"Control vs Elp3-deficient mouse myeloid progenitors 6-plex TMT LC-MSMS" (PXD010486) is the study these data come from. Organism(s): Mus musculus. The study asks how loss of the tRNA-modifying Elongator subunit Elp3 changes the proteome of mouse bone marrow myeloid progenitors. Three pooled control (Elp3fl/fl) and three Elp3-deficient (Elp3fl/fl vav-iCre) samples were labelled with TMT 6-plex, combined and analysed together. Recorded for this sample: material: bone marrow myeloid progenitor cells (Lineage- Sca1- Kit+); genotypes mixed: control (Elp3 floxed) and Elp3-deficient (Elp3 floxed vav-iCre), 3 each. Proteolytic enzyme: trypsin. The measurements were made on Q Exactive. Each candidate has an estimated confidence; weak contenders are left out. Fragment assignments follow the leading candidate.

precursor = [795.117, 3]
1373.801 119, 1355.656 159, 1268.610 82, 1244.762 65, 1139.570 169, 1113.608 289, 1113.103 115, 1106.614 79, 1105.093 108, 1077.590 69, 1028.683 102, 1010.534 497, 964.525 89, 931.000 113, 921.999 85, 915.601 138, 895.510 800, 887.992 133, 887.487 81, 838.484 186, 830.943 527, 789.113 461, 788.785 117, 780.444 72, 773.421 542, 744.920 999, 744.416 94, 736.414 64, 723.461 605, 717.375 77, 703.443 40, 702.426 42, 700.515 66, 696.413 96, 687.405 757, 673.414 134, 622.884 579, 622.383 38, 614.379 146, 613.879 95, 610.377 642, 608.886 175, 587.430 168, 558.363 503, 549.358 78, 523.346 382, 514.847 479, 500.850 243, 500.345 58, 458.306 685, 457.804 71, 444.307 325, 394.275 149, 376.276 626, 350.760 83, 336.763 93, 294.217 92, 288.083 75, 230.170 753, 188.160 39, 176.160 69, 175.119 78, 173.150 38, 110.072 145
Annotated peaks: 376.276 is y_1 +K[+229.1629], 523.346 is y_2 +F, 610.377 is y_3 +S, 723.461 is y_4 +L, 838.484 is y_5 +D, 895.510 is y_6 +G, 1010.534 is y_7 +N[+0.9840], 1139.570 is y_8 +E, 1268.610 is y_9 +E, 1355.656 is y_10 +S, 587.430 is b_1 +[+229.1629]-K[+229.1629], 294.217 is b_1 2+, 700.515 is b_2 +I, 350.760 is b_2 2+, 394.275 is b_3 2+ +S, 915.601 is b_4 +Q, 458.306 is b_4 2+, 1028.683 is b_5 +L, 514.847 is b_5 2+, 558.363 is b_6 2+ +S, 1244.762 is b_7 +E, 622.884 is b_7 2+, 1373.801 is b_8 +E, 687.405 is b_8 2+, 744.920 is b_9 2+ +N[+0.9840], 773.421 is b_10 2+ +G, 830.943 is b_11 2+ +D, 887.487 is b_12 2+ +L, 931.000 is b_13 2+ +S, 549.358 is b_6-H2O 2+, 613.879 is b_7-H2O 2+, 736.414 is b_9-NH3 2+, 921.999 is b_13-H2O 2+, 789.113 is p-H2O 3+, 288.083 is int. N[+0.9840]GD, 230.170 is whole tag, 887.992 is b_12 2+ M+1
Hits:
- [+229.1629]-K[+229.1629]ISQLSEEN[+0.9840]GDLSFK[+229.1629] | very strong, 99%
Modifications: a TMT 6/10/11-plex tag on the N-terminus, a TMT 6/10/11-plex tag on K1, deamidation on N9 and a TMT 6/10/11-plex tag on K15
Chemical formula: C97[13C]12H178N21[15N]3O34
Calculated monoisotopic mass: 2382.3251 Da
Bond coverage: 14 of 14
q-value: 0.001
From protein: Nuclear mitotic apparatus protein 1 (Numa1, E9Q7G0)
Protein positions: 310-324
Organism: Mus musculus
Neutral mass: 2382.329 Da
Order taken from the database: none